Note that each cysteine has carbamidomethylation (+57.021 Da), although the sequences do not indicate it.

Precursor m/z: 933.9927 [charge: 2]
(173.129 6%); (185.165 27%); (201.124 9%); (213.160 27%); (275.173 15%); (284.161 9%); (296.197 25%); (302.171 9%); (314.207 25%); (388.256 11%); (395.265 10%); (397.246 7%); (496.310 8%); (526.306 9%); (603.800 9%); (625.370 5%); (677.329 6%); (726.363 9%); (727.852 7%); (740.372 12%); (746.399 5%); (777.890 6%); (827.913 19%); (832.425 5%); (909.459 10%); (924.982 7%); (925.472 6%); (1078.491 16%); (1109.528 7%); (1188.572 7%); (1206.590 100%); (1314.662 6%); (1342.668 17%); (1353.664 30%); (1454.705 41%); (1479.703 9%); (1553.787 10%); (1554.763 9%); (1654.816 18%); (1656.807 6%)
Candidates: no reliable match
Measured neutral mass: 1865.971 Da

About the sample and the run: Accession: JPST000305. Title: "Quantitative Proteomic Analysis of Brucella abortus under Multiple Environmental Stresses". Taxon: Brucella abortus. Sample conditions: strain: 104-M; material: cells. Cleavage enzyme: trypsin. Acquisition was done on Q Exactive.